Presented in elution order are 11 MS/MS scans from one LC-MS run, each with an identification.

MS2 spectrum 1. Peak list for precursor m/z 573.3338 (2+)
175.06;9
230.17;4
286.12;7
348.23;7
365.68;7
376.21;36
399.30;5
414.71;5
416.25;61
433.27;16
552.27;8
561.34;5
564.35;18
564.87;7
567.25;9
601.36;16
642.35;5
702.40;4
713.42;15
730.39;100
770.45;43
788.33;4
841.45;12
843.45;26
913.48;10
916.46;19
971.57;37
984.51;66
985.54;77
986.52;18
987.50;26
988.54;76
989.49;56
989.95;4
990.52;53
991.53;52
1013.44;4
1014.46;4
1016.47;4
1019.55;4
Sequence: [+304.2071]-AGPAELQR - 0.99
What each peak is:
175.06;9 [y1+]
230.17;4 [?]
286.12;7 [y2-NH3+]
348.23;7 [a1+]
365.68;7 [?]
376.21;36 [b1+]
399.30;5 [y3-NH3+]
414.71;5 [?]
416.25;61 [y3+]
433.27;16 [b2+]
552.27;8 [?]
561.34;5 [?]
564.35;18 [precursor-H2O++]
564.87;7 [?]
567.25;9 [?]
601.36;16 [b4+]
642.35;5 [?]
702.40;4 [a5+]
713.42;15 [y6+]
730.39;100 [b5+]
770.45;43 [y7+]
788.33;4 [?]
841.45;12 [?]
843.45;26 [b6+]
913.48;10 [?]
916.46;19 [?]
971.57;37 [b7+]
984.51;66 [?]
985.54;77 [?]
986.52;18 [?]
987.50;26 [?]
988.54;76 [?]
989.49;56 [?]
989.95;4 [?]
990.52;53 [?]
991.53;52 [?]
1013.44;4 [?]
1014.46;4 [?]
1016.47;4 [?]
1019.55;4 [?]

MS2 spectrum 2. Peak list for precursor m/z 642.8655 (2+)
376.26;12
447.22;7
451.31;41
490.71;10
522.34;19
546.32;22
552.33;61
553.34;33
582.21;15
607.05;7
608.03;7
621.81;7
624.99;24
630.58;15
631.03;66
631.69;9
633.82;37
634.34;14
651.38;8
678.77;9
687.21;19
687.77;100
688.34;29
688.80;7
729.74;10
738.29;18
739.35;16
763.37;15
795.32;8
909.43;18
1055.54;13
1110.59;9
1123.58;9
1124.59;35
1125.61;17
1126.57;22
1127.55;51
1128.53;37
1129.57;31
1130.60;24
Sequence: [+304.2071]-AAVVSASYGR - 0.90
What each peak is:
376.26;12 [b1+]
447.22;7 [b2+]
451.31;41 [?]
490.71;10 [?]
522.34;19 [?]
546.32;22 [b3+]
552.33;61 [?]
553.34;33 [?]
582.21;15 [?]
607.05;7 [?]
608.03;7 [?]
621.81;7 [?]
624.99;24 [?]
630.58;15 [?]
631.03;66 [?]
631.69;9 [?]
633.82;37 [precursor-H2O++]
634.34;14 [?]
651.38;8 [?]
678.77;9 [?]
687.21;19 [?]
687.77;100 [?]
688.34;29 [?]
688.80;7 [?]
729.74;10 [?]
738.29;18 [?]
739.35;16 [?]
763.37;15 [?]
795.32;8 [?]
909.43;18 [y9+]
1055.54;13 [?]
1110.59;9 [b9+]
1123.58;9 [?]
1124.59;35 [?]
1125.61;17 [?]
1126.57;22 [?]
1127.55;51 [?]
1128.53;37 [?]
1129.57;31 [?]
1130.60;24 [?]

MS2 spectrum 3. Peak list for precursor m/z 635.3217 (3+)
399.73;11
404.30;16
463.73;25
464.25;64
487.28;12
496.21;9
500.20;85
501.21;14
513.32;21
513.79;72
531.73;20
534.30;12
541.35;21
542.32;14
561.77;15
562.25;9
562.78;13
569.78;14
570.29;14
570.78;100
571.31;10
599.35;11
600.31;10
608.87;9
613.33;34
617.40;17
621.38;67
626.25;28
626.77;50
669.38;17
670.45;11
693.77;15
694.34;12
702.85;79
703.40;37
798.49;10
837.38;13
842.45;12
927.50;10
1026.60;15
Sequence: [+304.2071]-VTC[+57.0215]DGPGADQVPLDR - 0.90
What each peak is:
399.73;11 [?]
404.30;16 [b1+]
463.73;25 [?]
464.25;64 [?]
487.28;12 [b2-H2O+ or b7-H2O++]
496.21;9 [b7++]
500.20;85 [y4+]
501.21;14 [y4+ M+1]
513.32;21 [?]
513.79;72 [?]
531.73;20 [b8++]
534.30;12 [y10++]
541.35;21 [?]
542.32;14 [?]
561.77;15 [?]
562.25;9 [?]
562.78;13 [?]
569.78;14 [?]
570.29;14 [?]
570.78;100 [?]
571.31;10 [?]
599.35;11 [y5+]
600.31;10 [?]
608.87;9 [?]
613.33;34 [?]
617.40;17 [?]
621.38;67 [?]
626.25;28 [?]
626.77;50 [?]
669.38;17 [?]
670.45;11 [?]
693.77;15 [?]
694.34;12 [?]
702.85;79 [b11++]
703.40;37 [?]
798.49;10 [?]
837.38;13 [b5+]
842.45;12 [y7+]
927.50;10 [?]
1026.60;15 [?]

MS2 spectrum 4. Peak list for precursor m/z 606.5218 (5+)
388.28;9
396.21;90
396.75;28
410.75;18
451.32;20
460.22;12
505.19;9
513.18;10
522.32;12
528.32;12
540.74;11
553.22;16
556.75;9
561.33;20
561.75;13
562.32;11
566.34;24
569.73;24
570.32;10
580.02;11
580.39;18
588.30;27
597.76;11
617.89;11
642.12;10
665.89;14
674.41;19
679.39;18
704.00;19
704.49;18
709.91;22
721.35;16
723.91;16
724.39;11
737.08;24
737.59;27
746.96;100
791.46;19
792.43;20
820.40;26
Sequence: [+304.2071]-EDDGVVDAEIVDDEK[+304.2071]PGDAK[+304.2071] - 0.99
What each peak is:
388.28;9 [?]
396.21;90 [y5++]
396.75;28 [?]
410.75;18 [?]
451.32;20 [y1+]
460.22;12 [?]
505.19;9 [?]
513.18;10 [?]
522.32;12 [y2+]
528.32;12 [?]
540.74;11 [?]
553.22;16 [?]
556.75;9 [?]
561.33;20 [?]
561.75;13 [?]
562.32;11 [?]
566.34;24 [?]
569.73;24 [?]
570.32;10 [?]
580.02;11 [?]
580.39;18 [?]
588.30;27 [?]
597.76;11 [?]
617.89;11 [?]
642.12;10 [?]
665.89;14 [?]
674.41;19 [b10++]
679.39;18 [?]
704.00;19 [?]
704.49;18 [?]
709.91;22 [?]
721.35;16 [b4+]
723.91;16 [b11++]
724.39;11 [?]
737.08;24 [?]
737.59;27 [?]
746.96;100 [?]
791.46;19 [y5+]
792.43;20 [?]
820.40;26 [b5+]

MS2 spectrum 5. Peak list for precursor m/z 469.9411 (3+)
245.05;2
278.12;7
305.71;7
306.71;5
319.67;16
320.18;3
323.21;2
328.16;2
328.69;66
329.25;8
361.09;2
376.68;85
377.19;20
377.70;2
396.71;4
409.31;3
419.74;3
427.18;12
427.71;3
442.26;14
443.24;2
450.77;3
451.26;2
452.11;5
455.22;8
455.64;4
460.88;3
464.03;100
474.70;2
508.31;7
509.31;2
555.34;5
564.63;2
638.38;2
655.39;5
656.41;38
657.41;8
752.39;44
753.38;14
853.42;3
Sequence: [+304.2071]-HLTPFFVSR - 0.99
What each peak is:
245.05;2 [?]
278.12;7 [?]
305.71;7 [?]
306.71;5 [?]
319.67;16 [?]
320.18;3 [?]
323.21;2 [?]
328.16;2 [y5++]
328.69;66 [?]
329.25;8 [?]
361.09;2 [?]
376.68;85 [y6++]
377.19;20 [?]
377.70;2 [?]
396.71;4 [?]
409.31;3 [?]
419.74;3 [?]
427.18;12 [y7++]
427.71;3 [?]
442.26;14 [b1+]
443.24;2 [b1+ M+1]
450.77;3 [b5++]
451.26;2 [?]
452.11;5 [?]
455.22;8 [?]
455.64;4 [?]
460.88;3 [?]
464.03;100 [precursor-H2O+++]
474.70;2 [?]
508.31;7 [y4+]
509.31;2 [y4+ M+1]
555.34;5 [b2+]
564.63;2 [?]
638.38;2 [?]
655.39;5 [y5+]
656.41;38 [b3+]
657.41;8 [b3+ M+1]
752.39;44 [y6+]
753.38;14 [?]
853.42;3 [y7+]

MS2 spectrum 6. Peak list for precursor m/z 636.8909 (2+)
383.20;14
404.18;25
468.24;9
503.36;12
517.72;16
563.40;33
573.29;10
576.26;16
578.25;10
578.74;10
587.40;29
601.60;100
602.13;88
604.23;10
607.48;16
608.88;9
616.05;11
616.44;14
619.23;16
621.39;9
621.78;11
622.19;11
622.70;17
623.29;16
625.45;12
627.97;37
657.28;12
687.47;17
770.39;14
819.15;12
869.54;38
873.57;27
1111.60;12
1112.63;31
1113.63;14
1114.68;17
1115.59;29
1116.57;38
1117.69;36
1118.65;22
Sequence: [+304.2071]-VVIAWPQR - 0.99
What each peak is:
383.20;14 [y3-NH3+]
404.18;25 [b1+]
468.24;9 [?]
503.36;12 [b2+]
517.72;16 [?]
563.40;33 [?]
573.29;10 [?]
576.26;16 [?]
578.25;10 [?]
578.74;10 [?]
587.40;29 [?]
601.60;100 [?]
602.13;88 [?]
604.23;10 [?]
607.48;16 [?]
608.88;9 [?]
616.05;11 [?]
616.44;14 [b3+]
619.23;16 [?]
621.39;9 [?]
621.78;11 [?]
622.19;11 [?]
622.70;17 [?]
623.29;16 [?]
625.45;12 [?]
627.97;37 [precursor-H2O++]
657.28;12 [y5+]
687.47;17 [b4+]
770.39;14 [y6+]
819.15;12 [?]
869.54;38 [y7+]
873.57;27 [b5+]
1111.60;12 [?]
1112.63;31 [?]
1113.63;14 [?]
1114.68;17 [?]
1115.59;29 [?]
1116.57;38 [?]
1117.69;36 [?]
1118.65;22 [?]

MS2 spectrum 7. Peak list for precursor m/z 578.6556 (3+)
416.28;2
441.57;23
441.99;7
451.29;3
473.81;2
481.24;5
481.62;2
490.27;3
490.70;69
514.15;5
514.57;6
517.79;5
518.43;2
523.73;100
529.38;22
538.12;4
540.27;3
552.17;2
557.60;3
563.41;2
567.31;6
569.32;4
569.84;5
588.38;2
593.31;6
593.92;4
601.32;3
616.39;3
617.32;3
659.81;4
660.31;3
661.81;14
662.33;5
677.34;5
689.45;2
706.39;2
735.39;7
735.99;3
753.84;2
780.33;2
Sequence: [+304.2071]-MLAGLEDVNAGAIR - 0.90
What each peak is:
416.28;2 [y4+]
441.57;23 [?]
441.99;7 [?]
451.29;3 [?]
473.81;2 [?]
481.24;5 [?]
481.62;2 [?]
490.27;3 [?]
490.70;69 [?]
514.15;5 [?]
514.57;6 [?]
517.79;5 [?]
518.43;2 [?]
523.73;100 [?]
529.38;22 [y10++]
538.12;4 [?]
540.27;3 [?]
552.17;2 [?]
557.60;3 [?]
563.41;2 [?]
567.31;6 [?]
569.32;4 [?]
569.84;5 [?]
588.38;2 [?]
593.31;6 [?]
593.92;4 [?]
601.32;3 [y6+]
616.39;3 [?]
617.32;3 [?]
659.81;4 [?]
660.31;3 [?]
661.81;14 [?]
662.33;5 [?]
677.34;5 [b4+]
689.45;2 [?]
706.39;2 [?]
735.39;7 [?]
735.99;3 [?]
753.84;2 [?]
780.33;2 [?]

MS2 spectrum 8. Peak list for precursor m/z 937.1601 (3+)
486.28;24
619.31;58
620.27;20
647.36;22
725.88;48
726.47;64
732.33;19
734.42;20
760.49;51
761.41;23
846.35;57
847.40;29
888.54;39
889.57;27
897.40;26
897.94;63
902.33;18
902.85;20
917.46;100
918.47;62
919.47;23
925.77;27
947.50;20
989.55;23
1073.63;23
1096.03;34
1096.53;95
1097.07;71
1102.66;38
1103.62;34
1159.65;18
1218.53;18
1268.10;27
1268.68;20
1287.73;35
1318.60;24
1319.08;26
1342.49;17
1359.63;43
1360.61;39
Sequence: [+304.2071]-QTIIGATLGQYGDNGVANIDEVTR - 0.99
What each peak is:
486.28;24 [y4-H2O+]
619.31;58 [y5+]
620.27;20 [y5+ M+1]
647.36;22 [b3+]
725.88;48 [?]
726.47;64 [?]
732.33;19 [y6+]
734.42;20 [?]
760.49;51 [b4+]
761.41;23 [b4+ M+1]
846.35;57 [y7+]
847.40;29 [y7+ M+1]
888.54;39 [b6+]
889.57;27 [b6+ M+1]
897.40;26 [?]
897.94;63 [b15++]
902.33;18 [?]
902.85;20 [?]
917.46;100 [y8+]
918.47;62 [y8+ M+1]
919.47;23 [?]
925.77;27 [?]
947.50;20 [b16++]
989.55;23 [b7+]
1073.63;23 [y10+]
1096.03;34 [?]
1096.53;95 [b19++]
1097.07;71 [?]
1102.66;38 [b8+]
1103.62;34 [?]
1159.65;18 [b9+]
1218.53;18 [b21++]
1268.10;27 [b22++]
1268.68;20 [?]
1287.73;35 [b10+]
1318.60;24 [b23++]
1319.08;26 [?]
1342.49;17 [?]
1359.63;43 [y13+]
1360.61;39 [y13+ M+1]

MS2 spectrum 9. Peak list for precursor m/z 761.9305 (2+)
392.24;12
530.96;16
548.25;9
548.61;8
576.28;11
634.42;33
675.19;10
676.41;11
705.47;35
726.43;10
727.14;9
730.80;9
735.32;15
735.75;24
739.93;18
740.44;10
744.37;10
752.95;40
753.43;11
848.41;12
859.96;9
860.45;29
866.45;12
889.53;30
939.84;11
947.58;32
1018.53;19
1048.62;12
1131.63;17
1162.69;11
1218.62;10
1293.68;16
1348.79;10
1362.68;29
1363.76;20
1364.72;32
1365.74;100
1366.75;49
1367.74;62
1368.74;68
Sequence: [+304.2071]-SLETLVTNWR - 0.99
What each peak is:
392.24;12 [b1+]
530.96;16 [?]
548.25;9 [?]
548.61;8 [?]
576.28;11 [y4+]
634.42;33 [b3+]
675.19;10 [?]
676.41;11 [?]
705.47;35 [?]
726.43;10 [?]
727.14;9 [?]
730.80;9 [?]
735.32;15 [b4+]
735.75;24 [?]
739.93;18 [?]
740.44;10 [?]
744.37;10 [?]
752.95;40 [precursor-H2O++]
753.43;11 [?]
848.41;12 [b5+]
859.96;9 [?]
860.45;29 [?]
866.45;12 [?]
889.53;30 [y7+]
939.84;11 [?]
947.58;32 [b6+]
1018.53;19 [y8+]
1048.62;12 [b7+]
1131.63;17 [y9+]
1162.69;11 [b8+]
1218.62;10 [?]
1293.68;16 [?]
1348.79;10 [b9+]
1362.68;29 [?]
1363.76;20 [?]
1364.72;32 [?]
1365.74;100 [?]
1366.75;49 [?]
1367.74;62 [?]
1368.74;68 [?]

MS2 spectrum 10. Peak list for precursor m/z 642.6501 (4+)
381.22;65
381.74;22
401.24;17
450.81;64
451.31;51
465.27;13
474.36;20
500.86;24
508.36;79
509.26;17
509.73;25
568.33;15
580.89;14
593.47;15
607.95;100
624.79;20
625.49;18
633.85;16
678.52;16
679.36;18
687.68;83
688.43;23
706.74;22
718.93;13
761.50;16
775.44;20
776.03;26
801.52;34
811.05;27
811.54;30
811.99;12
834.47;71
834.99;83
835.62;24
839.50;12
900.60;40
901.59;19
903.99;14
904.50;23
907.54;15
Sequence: [+304.2071]-VLGGGLVPGAVVLLAGEPGVGK[+304.2071] - 0.90
What each peak is:
381.22;65 [y5++]
381.74;22 [?]
401.24;17 [?]
450.81;64 [?]
451.31;51 [y1+]
465.27;13 [?]
474.36;20 [y7++]
500.86;24 [?]
508.36;79 [y2+]
509.26;17 [y2+ M+1]
509.73;25 [?]
568.33;15 [?]
580.89;14 [?]
593.47;15 [?]
607.95;100 [?]
624.79;20 [?]
625.49;18 [?]
633.85;16 [?]
678.52;16 [?]
679.36;18 [?]
687.68;83 [?]
688.43;23 [?]
706.74;22 [?]
718.93;13 [b13++]
761.50;16 [y5+]
775.44;20 [b14++]
776.03;26 [?]
801.52;34 [b6+]
811.05;27 [b15++]
811.54;30 [?]
811.99;12 [?]
834.47;71 [?]
834.99;83 [y15++]
835.62;24 [?]
839.50;12 [b16++]
900.60;40 [b7+]
901.59;19 [b7+ M+1]
903.99;14 [b17++]
904.50;23 [?]
907.54;15 [?]

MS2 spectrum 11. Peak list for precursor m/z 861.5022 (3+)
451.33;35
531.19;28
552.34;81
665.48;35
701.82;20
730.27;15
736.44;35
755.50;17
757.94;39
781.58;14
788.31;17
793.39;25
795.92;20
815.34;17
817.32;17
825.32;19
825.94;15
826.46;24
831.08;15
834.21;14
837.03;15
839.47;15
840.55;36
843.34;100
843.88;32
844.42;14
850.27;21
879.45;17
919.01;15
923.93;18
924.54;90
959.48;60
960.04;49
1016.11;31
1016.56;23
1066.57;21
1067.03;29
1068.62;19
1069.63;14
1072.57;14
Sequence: [+304.2071]-AAALGVAASAQWLANFAITK[+304.2071] - 0.90
What each peak is:
451.33;35 [y1+]
531.19;28 [?]
552.34;81 [y2+]
665.48;35 [y3+]
701.82;20 [?]
730.27;15 [?]
736.44;35 [y4+]
755.50;17 [?]
757.94;39 [b13++]
781.58;14 [?]
788.31;17 [?]
793.39;25 [b14++]
795.92;20 [?]
815.34;17 [?]
817.32;17 [?]
825.32;19 [?]
825.94;15 [?]
826.46;24 [?]
831.08;15 [?]
834.21;14 [?]
837.03;15 [?]
839.47;15 [?]
840.55;36 [b7-H2O+]
843.34;100 [?]
843.88;32 [?]
844.42;14 [?]
850.27;21 [?]
879.45;17 [?]
919.01;15 [?]
923.93;18 [b16++]
924.54;90 [?]
959.48;60 [b17++]
960.04;49 [?]
1016.11;31 [b18++]
1016.56;23 [b9+]
1066.57;21 [?]
1067.03;29 [b19++]
1068.62;19 [y7+]
1069.63;14 [?]
1072.57;14 [?]

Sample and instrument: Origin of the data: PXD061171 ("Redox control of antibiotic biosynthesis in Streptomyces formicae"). The sample was prepared from Streptomyces formicae. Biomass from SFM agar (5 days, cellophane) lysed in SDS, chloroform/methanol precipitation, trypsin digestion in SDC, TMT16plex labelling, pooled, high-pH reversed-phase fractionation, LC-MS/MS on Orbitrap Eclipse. Experimental condition: material: whole-cell biomass; medium: SFM agar; time: 5 days growth. Protein digestion was performed with trypsin. How were the spectra acquired? On Orbitrap Eclipse, using CID. The fragment scans are low resolution (about ±0.5 m/z).